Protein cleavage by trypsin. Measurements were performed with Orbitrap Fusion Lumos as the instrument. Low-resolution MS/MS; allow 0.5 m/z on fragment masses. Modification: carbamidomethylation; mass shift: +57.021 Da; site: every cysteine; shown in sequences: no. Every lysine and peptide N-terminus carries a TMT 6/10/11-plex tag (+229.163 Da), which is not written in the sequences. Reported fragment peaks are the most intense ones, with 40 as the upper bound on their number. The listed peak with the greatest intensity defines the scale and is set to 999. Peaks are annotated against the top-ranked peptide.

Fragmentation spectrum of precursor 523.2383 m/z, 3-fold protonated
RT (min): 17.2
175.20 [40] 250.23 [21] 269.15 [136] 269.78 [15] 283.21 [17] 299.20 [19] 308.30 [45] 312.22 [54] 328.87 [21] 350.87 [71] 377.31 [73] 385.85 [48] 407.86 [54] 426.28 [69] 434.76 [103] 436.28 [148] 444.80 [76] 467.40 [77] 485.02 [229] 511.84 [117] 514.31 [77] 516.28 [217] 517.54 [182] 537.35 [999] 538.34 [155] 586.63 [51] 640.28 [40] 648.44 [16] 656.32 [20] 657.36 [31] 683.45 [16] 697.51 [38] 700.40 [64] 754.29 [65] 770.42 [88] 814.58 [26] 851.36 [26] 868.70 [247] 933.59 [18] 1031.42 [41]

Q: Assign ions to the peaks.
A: 175.20 is y1 +R, 312.22 is y2 +H, 537.35 is y4 +PQ, 269.15 is y4++, 700.40 is y5 +Y, 350.87 is y5++, 814.58 is y6 +N, 407.86 is y6++, 640.28 is b3 +S(+79.97)WG, 754.29 is b4 +N, 434.76 is b5++ +N, 1031.42 is b6 +Y, 697.51 is b9++ +PQH, 485.02 is y8-NH3++, 656.32 is b4-H3PO4, 770.42 is b5-H3PO4, 851.36 is b5-NH3, 385.85 is b5-H3PO4++, 933.59 is b6-H3PO4, 467.40 is b6-H3PO4++, 648.44 is b9-H3PO4++, 517.54 is parent-H2O+++, 538.34 is y4 13C

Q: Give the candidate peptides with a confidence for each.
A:
* S(+79.97)WGNNYPQHR (0.99)